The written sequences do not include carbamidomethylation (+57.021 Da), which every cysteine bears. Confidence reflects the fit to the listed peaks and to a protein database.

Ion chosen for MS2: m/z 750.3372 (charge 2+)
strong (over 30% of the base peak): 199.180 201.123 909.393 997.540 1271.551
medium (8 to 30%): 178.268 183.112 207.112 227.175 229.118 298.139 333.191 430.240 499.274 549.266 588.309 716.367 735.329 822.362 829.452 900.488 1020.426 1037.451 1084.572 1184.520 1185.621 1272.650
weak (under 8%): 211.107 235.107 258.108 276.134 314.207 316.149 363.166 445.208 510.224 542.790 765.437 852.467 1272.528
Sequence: EVSFQSSGESEWK
Chance of being right: 0.99
Chemical formula: C65H94N16O25; Mass error: +1.5 ppm; Share of listed intensity explained: 46%; Bonds covered: 8 of 12; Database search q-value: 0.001; Measured neutral mass: 1498.660 Da
Peak annotations: 909.39 [y8+] | 201.12 [a2+] | 1271.55 [y11+] | 1020.43 [b10-H2O+] | 1037.45 [y9+] | 822.36 [b8+] | 207.11 [internal SF-CO] | 333.19 [y2+] | 298.14 [b3-H2O+] | 549.27 [y4+] | 735.33 [y6+] | 1184.52 [y10+] | 229.12 [b2+] | 235.11 [internal SF] | 211.11 [b2-H2O+] | 445.21 [b4-H2O+] | 316.15 [b3+] | 363.17 [internal SFQ] | 510.22 [y9-H2O++] | 276.13 [internal FQ]

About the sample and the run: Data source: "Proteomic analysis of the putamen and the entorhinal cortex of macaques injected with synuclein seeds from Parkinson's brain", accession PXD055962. Sample conditions: organism: Papio (baboon). The proteins had been digested by trypsin. Acquisition details: instrument Orbitrap Fusion Lumos, fragmentation HCD.